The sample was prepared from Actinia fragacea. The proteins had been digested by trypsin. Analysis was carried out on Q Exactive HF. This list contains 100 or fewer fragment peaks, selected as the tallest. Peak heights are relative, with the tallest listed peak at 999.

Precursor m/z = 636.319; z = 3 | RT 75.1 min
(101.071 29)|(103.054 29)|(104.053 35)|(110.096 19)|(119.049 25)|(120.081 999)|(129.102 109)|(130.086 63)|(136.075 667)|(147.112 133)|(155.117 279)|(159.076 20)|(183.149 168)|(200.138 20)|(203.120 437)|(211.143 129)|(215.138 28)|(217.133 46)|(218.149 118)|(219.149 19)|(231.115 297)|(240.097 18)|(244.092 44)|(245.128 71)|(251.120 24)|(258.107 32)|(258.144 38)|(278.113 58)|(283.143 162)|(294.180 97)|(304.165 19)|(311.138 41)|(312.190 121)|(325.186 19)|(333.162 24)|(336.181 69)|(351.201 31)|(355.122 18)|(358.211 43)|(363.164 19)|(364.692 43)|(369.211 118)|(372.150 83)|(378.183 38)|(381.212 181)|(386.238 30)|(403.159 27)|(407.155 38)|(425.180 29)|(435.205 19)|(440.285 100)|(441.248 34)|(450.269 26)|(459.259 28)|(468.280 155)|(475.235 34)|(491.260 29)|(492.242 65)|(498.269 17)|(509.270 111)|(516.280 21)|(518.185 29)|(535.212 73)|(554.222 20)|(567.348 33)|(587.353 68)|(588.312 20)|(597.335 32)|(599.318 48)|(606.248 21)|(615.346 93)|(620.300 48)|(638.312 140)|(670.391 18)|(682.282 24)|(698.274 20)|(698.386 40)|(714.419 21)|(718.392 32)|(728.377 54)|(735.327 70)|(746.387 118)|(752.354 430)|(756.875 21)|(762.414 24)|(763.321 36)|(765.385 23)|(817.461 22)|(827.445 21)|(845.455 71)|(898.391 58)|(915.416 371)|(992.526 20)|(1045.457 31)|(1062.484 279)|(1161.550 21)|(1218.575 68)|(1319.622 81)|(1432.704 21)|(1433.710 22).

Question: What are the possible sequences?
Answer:
  VMFPLTGVFYNEQYAK (confidence 0.99)

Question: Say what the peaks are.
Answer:
  147.112 y1 +K
  218.149 y2 +A
  381.212 y3 +Y
  509.270 y4 +Q
  638.312 y5 +E
  752.354 y6 +N
  915.416 y7 +Y
  1062.484 y8 +F
  1161.550 y9 +V
  1218.575 y10 +G
  1319.622 y11 +T
  1432.704 y12 +L
  765.385 y13(2+) +P
  231.115 b2 +VM
  378.183 b3 +F
  475.235 b4 +P
  746.387 b7 +LTG
  845.455 b8 +V
  992.526 b9 +F
  129.102 y1-H2O
  130.086 y1-NH3
  200.138 y2-H2O
  491.260 y4-H2O
  492.242 y4-NH3
  620.300 y5-H2O
  735.327 y6-NH3
  898.391 y7-NH3
  1045.457 y8-NH3
  756.875 y13-NH3(2+)
  728.377 b7-H2O
  827.445 b8-H2O
  203.120 a2
  718.392 a7
  817.461 a8
  159.076 TG internal
  183.149 PL-CO internal
  211.143 PL internal
  215.138 LT internal
  217.133 FP-CO internal
  240.097 EQ-H2O internal
  244.092 NE internal
  245.128 FP internal
  258.107 EQ internal
  258.144 TGV internal
  278.113 YN internal
  283.143 FY-CO internal
  294.180 PLT-H2O internal
  304.165 GVF internal
  311.138 FY internal
  312.190 PLT internal
  358.211 FPL internal
  363.164 QYA internal
  369.211 PLTG internal
  372.150 NEQ internal
  407.155 YNE internal
  425.180 FYN internal
  459.259 FPLT internal
  468.280 PLTGV internal
  535.212 YNEQ internal
  554.222 FYNE internal
  615.346 PLTGVF internal
  101.071 imm Q
  104.053 imm M
  120.081 imm F
  136.075 imm Y
  1433.710 y12 iso1

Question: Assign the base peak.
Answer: The identity of the m/z 120.081 peak is imm F: the immonium ion of phenylalanine.

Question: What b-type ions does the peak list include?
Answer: b2, b3, b4, b7, b8 and b9.